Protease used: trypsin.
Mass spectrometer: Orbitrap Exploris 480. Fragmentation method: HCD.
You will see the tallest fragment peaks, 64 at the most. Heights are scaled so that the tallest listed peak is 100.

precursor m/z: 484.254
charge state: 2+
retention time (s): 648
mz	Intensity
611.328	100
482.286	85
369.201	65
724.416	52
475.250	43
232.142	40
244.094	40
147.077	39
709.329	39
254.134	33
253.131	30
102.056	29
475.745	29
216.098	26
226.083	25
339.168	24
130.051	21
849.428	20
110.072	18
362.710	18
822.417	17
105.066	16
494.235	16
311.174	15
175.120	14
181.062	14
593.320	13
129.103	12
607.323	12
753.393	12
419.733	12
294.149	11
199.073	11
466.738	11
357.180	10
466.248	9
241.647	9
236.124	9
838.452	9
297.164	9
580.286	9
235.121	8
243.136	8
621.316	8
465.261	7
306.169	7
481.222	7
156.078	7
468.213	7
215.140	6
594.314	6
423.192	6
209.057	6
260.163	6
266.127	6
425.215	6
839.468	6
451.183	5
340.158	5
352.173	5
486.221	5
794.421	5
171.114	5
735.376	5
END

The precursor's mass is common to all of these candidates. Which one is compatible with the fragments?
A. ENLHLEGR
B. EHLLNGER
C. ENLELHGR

Option C.

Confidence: 99%
Explained peaks: 102.056 a1 | 110.072 H immonium | 175.120 y1 | 215.140 int LE-CO | 216.098 a2 | 226.083 b2-H2O | 232.142 y2 | 241.647 y4++ | 243.136 int LE | 244.094 b2 | 297.164 y5-H2O++ | 306.169 y5++ | 339.168 b3-H2O | 352.173 y3-NH3 | 357.180 b3 | 362.710 y6++ | 369.201 y3 | 419.733 y7++ | 465.261 y4-NH3 | 468.213 b4-H2O | 475.250 precursor-H2O++ | 475.745 precursor-NH3++ | 482.286 y4 | 486.221 b4 | 593.320 y5-H2O | 611.328 y5 | 724.416 y6 | 838.452 y7